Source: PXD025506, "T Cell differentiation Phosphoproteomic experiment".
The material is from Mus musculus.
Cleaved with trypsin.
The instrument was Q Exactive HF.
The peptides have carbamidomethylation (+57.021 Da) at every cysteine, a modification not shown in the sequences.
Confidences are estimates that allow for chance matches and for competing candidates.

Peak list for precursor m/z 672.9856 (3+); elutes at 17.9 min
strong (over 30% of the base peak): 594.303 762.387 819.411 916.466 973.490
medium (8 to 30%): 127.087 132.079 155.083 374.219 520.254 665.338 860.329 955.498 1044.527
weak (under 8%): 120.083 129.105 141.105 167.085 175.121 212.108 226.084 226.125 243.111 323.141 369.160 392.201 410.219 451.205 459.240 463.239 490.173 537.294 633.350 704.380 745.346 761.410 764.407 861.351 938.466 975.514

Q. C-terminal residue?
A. Arginine, written R.

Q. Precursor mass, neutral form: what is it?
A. 2015.935 Da, obtained as 3 × (m/z − 1.00728).

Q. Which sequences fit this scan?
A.
1) NQPS[Phospho]PQAGLAGPGPAGYGAAR (near certain)

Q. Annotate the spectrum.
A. int. GP-CO at 127.087, int. GP at 155.083, y1 at 175.121, b2-NH3 at 226.084, b2 at 243.111, b3-NH3 at 323.141, y4 at 374.219, int. QPS[Phospho]P at 490.173, y5-NH3 at 520.254, y6 at 594.303, y7 at 665.338, y8 at 762.387, y9 at 819.411, b8 at 860.329, y10 at 916.466, y11 at 973.490, y12 at 1044.527

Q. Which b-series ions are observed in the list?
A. b2 and b8.

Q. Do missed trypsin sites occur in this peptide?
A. Zero.

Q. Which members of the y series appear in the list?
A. y1, y4, y6, y7, y8, y9, y10, y11 and y12.